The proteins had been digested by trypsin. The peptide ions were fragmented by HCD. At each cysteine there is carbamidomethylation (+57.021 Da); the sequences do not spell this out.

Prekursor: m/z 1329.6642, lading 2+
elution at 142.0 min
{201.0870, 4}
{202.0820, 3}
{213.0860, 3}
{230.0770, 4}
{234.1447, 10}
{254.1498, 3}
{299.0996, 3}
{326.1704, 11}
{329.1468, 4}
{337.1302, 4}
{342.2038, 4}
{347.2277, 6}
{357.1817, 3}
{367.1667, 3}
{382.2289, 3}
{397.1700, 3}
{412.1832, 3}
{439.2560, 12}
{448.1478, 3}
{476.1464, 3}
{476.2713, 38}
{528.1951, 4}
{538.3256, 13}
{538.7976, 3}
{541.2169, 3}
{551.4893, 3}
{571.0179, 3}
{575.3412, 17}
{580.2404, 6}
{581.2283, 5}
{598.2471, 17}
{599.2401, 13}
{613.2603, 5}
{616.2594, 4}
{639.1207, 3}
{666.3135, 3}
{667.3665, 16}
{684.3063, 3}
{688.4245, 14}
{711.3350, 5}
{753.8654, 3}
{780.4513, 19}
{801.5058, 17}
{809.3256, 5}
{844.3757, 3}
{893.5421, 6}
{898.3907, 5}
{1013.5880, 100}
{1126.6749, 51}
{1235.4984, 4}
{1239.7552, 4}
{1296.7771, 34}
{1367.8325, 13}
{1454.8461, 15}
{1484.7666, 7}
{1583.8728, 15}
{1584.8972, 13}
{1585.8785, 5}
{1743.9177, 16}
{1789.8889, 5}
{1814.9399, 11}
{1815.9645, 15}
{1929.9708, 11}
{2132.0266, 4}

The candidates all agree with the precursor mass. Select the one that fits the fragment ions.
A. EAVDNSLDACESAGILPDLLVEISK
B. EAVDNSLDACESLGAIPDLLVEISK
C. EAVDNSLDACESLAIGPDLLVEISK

Best fit: A

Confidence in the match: 99%
Ion assignments: b2 = 201.0870, NS internal = 202.0820, PD internal = 213.0860, DN internal = 230.0770, y2 = 234.1447, LPD internal = 326.1704, VDN internal = 329.1468, DLL internal = 342.2038, y3 = 347.2277, b4-H2O = 397.1700, ILPD internal = 439.2560, ACES internal = 448.1478, DACE internal = 476.1464, y4 = 476.2713, PDLLV internal = 538.3256, y5 = 575.3412, b6-H2O = 598.2471, b6-NH3 = 599.2401, b6 = 616.2594, PDLLVE internal = 667.3665, y6 = 688.4245, b7-H2O = 711.3350, y7 = 801.5058, b8 = 844.3757, b9-NH3 = 898.3907, y9 = 1013.5880, y10 = 1126.6749, y11 = 1239.7552, y12 = 1296.7771, y13 = 1367.8325, y14 = 1454.8461, y15 = 1583.8728, y16 = 1743.9177, y17 = 1814.9399, y18 = 1929.9708